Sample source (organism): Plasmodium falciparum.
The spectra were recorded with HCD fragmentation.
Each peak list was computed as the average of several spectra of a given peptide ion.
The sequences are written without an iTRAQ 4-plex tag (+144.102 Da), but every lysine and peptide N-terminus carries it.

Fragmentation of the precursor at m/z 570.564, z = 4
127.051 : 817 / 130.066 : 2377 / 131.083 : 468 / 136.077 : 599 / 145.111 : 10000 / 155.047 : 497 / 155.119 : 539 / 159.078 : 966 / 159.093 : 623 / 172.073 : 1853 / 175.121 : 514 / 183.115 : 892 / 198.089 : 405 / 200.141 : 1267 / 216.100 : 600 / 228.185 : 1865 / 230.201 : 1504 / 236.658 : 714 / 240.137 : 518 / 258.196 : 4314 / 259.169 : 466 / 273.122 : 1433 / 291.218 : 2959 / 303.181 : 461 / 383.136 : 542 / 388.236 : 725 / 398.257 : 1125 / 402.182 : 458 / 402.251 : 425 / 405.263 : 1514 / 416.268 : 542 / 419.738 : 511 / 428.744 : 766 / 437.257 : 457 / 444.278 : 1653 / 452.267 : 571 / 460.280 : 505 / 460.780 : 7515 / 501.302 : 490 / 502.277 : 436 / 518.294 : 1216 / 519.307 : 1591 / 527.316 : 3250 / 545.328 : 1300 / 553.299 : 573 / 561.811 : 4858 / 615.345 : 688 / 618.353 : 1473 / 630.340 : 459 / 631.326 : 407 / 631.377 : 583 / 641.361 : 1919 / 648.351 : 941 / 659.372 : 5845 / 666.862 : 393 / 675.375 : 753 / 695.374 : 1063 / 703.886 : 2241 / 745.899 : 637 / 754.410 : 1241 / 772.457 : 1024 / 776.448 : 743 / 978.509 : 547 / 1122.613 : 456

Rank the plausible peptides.
IWTNITGNLSDKENNK (prob. 99%)

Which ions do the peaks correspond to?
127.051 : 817 [n/a] / 130.066 : 2377 [n/a] / 131.083 : 468 [int(TG-CO)] / 136.077 : 599 [n/a] / 145.111 : 10000 [intact tag] / 155.047 : 497 [n/a] / 155.119 : 539 [n/a] / 159.078 : 966 [int(TG)] / 159.093 : 623 [imm. W] / 172.073 : 1853 [int(GN)] / 175.121 : 514 [n/a] / 183.115 : 892 [n/a] / 198.089 : 405 [int(TN-H2O)] / 200.141 : 1267 [n/a] / 216.100 : 600 [int(TN)] / 228.185 : 1865 [n/a] / 230.201 : 1504 [a(1)] / 236.658 : 714 [n/a] / 240.137 : 518 [n/a] / 258.196 : 4314 [b(1)] / 259.169 : 466 [n/a] / 273.122 : 1433 [int(TGN)] / 291.218 : 2959 [y(1)] / 303.181 : 461 [n/a] / 383.136 : 542 [n/a] / 388.236 : 725 [y(2)-NH3] / 398.257 : 1125 [n/a] / 402.182 : 458 [int(WTN)] / 402.251 : 425 [int(KE)] / 405.263 : 1514 [y(2)] / 416.268 : 542 [n/a] / 419.738 : 511 [n/a] / 428.744 : 766 [n/a] / 437.257 : 457 [n/a] / 444.278 : 1653 [b(2)] / 452.267 : 571 [y(5)-NH3++] / 460.280 : 505 [n/a] / 460.780 : 7515 [y(5)++] / 501.302 : 490 [y(3)-H2O] / 502.277 : 436 [y(3)-NH3] / 518.294 : 1216 [y(6)++] / 519.307 : 1591 [y(3)] / 527.316 : 3250 [b(3)-H2O] / 545.328 : 1300 [b(3)] / 553.299 : 573 [y(7)-NH3++] / 561.811 : 4858 [y(7)++] / 615.345 : 688 [n/a] / 618.353 : 1473 [y(8)++] / 630.340 : 459 [y(4)-H2O] / 631.326 : 407 [y(4)-NH3] / 631.377 : 583 [a(4)] / 641.361 : 1919 [b(4)-H2O] / 648.351 : 941 [y(4)] / 659.372 : 5845 [b(4)] / 666.862 : 393 [y(9)-NH3++] / 675.375 : 753 [y(9)++] / 695.374 : 1063 [y(10)-NH3++] / 703.886 : 2241 [y(10)++] / 745.899 : 637 [y(11)-NH3++] / 754.410 : 1241 [y(11)++] / 772.457 : 1024 [b(5)] / 776.448 : 743 [n/a] / 978.509 : 547 [n/a] / 1122.613 : 456 [y(7)]